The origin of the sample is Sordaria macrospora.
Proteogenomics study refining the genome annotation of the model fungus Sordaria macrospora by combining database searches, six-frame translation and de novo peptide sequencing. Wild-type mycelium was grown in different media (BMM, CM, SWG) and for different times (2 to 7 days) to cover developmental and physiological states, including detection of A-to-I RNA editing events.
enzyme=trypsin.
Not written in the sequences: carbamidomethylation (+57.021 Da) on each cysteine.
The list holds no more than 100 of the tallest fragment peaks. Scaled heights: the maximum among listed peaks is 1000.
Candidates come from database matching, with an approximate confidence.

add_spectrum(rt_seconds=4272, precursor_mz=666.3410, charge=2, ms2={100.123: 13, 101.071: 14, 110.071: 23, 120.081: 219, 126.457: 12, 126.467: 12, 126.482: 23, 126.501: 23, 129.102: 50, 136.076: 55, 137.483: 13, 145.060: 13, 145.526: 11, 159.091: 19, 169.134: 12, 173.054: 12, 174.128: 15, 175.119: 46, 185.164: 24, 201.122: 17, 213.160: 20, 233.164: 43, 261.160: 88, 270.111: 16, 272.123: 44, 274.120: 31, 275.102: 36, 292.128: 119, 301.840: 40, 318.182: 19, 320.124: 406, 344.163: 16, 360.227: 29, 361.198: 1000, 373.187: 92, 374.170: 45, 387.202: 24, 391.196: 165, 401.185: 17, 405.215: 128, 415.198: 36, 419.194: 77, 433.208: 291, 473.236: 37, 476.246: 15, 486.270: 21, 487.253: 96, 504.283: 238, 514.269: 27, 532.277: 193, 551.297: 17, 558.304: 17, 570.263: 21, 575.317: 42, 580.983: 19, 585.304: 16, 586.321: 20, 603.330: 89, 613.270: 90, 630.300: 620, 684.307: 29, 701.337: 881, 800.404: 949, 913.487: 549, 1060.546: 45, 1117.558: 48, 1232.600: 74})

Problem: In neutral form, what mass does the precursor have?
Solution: A neutral mass of 1330.667 Da follows from (m/z − 1.00728) × 2.

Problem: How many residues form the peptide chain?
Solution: 12 residues.

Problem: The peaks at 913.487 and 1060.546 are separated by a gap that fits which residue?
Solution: The gap amounts to 147.059; the matching residue is phenylalanine (F) at residue mass 147.068.

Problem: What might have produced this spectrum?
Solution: VN[Deamidated]GFLVAPGDWR
Chance of being right: 0.99

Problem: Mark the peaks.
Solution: 175.12 = y1; 361.20 = y2; 630.30 = y5; 701.34 = y6; 800.40 = y7; 913.49 = y8; 1060.55 = y9; 1232.60 = y11; 272.12 = b3; 419.19 = b4; 532.28 = b5; 613.27 = y5-NH3; 684.31 = y6-NH3; 401.19 = b4-H2O; 514.27 = b5-H2O; 391.20 = a4; 504.28 = a5; 145.06 = internal N[Deamidated]G-CO; 173.05 = internal N[Deamidated]G; 185.16 = internal LV-CO; 213.16 = internal LV; 233.16 = internal FL-CO; 261.16 = internal FL; 318.18 = internal GFL; 320.12 = internal N[Deamidated]GF; 360.23 = internal FLV; 433.21 = internal N[Deamidated]GFL; 120.08 = imm. F; 159.09 = imm. W

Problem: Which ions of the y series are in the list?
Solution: y1, y2, y5, y6, y7, y8, y9 and y11.

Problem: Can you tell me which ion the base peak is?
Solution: m/z 361.198 is due to y2, that is, the last 2 residues (WR), charge 1+.

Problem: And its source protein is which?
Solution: Glycosyl transferase family 1 domain-containing protein (SMACR_05699, A0A8S8ZNX9), residues 767 to 778.

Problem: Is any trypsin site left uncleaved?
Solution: It has none.